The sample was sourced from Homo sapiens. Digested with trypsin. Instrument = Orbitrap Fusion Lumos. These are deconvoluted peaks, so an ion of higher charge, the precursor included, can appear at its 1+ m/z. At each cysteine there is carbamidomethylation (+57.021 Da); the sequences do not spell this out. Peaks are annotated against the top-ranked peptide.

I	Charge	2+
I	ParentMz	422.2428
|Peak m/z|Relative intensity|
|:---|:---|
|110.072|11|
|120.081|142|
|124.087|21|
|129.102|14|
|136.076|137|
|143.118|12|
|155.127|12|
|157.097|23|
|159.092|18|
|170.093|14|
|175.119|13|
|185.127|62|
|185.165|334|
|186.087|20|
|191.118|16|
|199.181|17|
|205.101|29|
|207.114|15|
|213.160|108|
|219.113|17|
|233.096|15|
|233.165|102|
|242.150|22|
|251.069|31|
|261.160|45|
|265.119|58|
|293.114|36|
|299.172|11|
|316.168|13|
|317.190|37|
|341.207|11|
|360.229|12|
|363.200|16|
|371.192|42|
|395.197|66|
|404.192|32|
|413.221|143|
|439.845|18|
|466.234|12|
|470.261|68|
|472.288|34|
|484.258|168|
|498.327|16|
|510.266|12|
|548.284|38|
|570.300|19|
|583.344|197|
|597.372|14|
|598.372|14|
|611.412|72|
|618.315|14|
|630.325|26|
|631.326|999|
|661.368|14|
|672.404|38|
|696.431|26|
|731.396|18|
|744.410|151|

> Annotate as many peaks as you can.
y1 (185.127), y2 (316.168), y3 (413.221), y4 (484.258), y5 (631.326), y6 (744.410), b2 (213.160), b3 (360.229), a2 (185.165), int FA-CO (191.118), int FA (219.113), int LF-CO (233.165), int LF (261.160), immonium F (120.081)

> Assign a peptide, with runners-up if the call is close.
VLFAPMR(+10) - confident, 99%

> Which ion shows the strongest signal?
The peak at m/z 631.326 belongs to y5, i.e. the last 5 residues (FAPMR), charge 1+.